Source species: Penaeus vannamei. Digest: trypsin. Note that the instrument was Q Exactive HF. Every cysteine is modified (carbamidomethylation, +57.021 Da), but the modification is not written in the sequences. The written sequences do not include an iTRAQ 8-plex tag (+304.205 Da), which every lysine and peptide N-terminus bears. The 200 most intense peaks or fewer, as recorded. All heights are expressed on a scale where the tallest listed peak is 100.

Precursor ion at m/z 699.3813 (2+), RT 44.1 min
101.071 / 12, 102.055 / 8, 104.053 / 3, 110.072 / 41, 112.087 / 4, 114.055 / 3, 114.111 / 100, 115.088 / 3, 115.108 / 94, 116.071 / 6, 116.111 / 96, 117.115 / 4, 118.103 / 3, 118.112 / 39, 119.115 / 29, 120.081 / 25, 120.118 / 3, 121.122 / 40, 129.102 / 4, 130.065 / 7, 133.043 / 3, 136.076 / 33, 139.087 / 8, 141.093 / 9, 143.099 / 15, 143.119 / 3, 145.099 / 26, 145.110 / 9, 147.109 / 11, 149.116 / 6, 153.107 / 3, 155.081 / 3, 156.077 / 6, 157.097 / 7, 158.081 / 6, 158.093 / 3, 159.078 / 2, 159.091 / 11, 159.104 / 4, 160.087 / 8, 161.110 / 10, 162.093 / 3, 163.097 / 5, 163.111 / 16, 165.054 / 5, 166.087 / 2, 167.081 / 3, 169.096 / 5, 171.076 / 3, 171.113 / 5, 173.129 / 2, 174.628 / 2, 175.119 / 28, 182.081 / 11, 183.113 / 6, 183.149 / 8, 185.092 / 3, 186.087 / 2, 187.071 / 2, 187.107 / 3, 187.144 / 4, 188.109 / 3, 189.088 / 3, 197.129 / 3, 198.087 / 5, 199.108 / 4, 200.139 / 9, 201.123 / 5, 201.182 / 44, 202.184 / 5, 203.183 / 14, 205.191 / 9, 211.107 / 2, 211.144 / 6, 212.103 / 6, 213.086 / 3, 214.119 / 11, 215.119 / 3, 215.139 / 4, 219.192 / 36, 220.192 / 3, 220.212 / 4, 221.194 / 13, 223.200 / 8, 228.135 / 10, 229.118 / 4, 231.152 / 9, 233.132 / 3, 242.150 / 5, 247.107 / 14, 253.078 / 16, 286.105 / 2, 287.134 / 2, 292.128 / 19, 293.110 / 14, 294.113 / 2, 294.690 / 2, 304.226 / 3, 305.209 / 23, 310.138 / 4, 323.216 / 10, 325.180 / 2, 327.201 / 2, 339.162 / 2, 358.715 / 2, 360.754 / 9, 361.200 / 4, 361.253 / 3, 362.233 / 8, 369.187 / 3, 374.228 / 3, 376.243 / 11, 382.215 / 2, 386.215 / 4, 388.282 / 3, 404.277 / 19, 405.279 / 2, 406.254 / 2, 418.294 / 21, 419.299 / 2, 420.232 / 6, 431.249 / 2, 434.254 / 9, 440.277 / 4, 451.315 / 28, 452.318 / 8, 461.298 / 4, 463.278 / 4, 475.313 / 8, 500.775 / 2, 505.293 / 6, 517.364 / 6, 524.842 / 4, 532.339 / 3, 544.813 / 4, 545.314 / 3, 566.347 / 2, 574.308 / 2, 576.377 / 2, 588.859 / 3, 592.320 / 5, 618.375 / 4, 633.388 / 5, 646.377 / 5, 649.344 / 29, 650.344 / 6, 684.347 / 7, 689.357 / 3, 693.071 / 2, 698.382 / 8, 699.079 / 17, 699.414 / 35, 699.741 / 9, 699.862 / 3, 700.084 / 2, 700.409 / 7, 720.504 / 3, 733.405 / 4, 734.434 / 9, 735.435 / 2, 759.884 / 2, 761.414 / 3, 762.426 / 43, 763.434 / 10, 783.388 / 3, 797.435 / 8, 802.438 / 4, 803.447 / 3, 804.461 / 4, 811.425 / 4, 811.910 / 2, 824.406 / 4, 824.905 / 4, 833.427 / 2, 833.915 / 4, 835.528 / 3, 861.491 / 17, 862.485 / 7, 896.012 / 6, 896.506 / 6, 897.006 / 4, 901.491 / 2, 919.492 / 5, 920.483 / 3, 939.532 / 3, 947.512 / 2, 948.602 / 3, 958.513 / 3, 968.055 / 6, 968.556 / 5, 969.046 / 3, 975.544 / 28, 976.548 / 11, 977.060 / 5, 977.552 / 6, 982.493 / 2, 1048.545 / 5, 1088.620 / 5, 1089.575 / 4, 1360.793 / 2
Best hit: ASEGIVNLQY (confident)
Mods: only the fixed ones | Molecular formula: C55[13C]7H100N15[15N]O20 | Calculated monoisotopic mass: 1396.7505 Da | Matched intensity: 40% | Protein: Transgelin (C7M84_013682, A0A423U9T8) | Order taken from the database: none
Annotation: 101.071 [imm Q], 102.055 [imm E], 114.111 [tag reporter], 115.108 [tag reporter], 116.111 [tag reporter], 117.115 [tag reporter], 118.103 [tag reporter], 118.112 [tag reporter], 119.115 [tag reporter], 120.118 [tag reporter], 121.122 [tag reporter], 136.076 [imm Y], 182.081 [y(1)], 292.128 [y(2)-H2O], 293.110 [y(2)-NH3], 294.113 [y(2)-NH3 M+1], 305.209 [tag ion], 310.138 [y(2)], 327.201 [int. IVN], 376.243 [b(1)], 463.278 [b(2)], 574.308 [b(3)-H2O], 592.320 [b(3)], 649.344 [b(4)], 650.344 [b(4) M+1], 734.434 [a(5)], 735.435 [a(5) M+1], 762.426 [b(5)], 763.434 [b(5) M+1], 861.491 [b(6)], 958.513 [b(7)-NH3], 975.544 [b(7)], 976.548 [b(7) M+1], 977.552 [b(7) M+2], 1088.620 [b(8)]